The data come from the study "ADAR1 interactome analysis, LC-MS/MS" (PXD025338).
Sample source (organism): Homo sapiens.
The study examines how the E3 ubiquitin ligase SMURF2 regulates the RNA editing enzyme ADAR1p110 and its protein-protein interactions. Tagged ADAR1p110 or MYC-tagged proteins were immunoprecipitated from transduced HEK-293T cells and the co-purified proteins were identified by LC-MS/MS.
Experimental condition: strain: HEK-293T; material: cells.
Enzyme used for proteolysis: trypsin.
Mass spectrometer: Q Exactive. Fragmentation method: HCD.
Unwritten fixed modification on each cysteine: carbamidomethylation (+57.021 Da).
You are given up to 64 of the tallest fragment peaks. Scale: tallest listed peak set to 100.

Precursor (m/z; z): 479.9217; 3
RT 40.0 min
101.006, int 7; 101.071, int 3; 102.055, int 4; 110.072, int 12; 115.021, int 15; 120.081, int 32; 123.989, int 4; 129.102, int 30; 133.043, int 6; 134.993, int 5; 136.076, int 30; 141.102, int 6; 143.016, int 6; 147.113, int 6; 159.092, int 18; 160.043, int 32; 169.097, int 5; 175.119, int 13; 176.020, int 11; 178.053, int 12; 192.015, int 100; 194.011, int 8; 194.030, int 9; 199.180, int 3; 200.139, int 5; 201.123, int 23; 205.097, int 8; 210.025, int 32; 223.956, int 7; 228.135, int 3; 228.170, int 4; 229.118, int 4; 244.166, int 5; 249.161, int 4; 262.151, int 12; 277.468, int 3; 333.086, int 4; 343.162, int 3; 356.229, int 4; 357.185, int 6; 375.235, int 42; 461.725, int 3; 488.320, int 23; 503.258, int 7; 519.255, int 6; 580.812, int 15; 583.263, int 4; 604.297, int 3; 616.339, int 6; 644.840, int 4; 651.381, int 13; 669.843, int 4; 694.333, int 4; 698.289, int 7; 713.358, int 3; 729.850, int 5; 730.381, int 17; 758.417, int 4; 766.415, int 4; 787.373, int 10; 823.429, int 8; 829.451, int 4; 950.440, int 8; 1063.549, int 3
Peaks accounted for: 175.12 [y1+] | 262.15 [y2+] | 375.24 [y3+] | 488.32 [y4+] | 651.38 [y5+] | 766.42 [y6+] | 823.43 [y7+] | 669.84 [y11++] | 228.17 [b2+] | 356.23 [b3+] | 787.37 [b7+] | 950.44 [b8+] | 333.09 [CGD internal] | 101.07 [imm. Q] | 133.04 [imm. C(cam)] | 136.08 [imm. Y]
Peptide: VKQVCGDYLLSR (confident)
Molecular formula: C62H104N18O19S; Theoretical neutral mass: 1436.7446 Da; Backbone bonds with an ion: 10 of 11; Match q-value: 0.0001; Protein match: Influenza virus NS1A-binding protein (IVNS1ABP, Q9Y6Y0); Neutral mass: 1436.743 Da; Order not shown by the fragments: V4-C5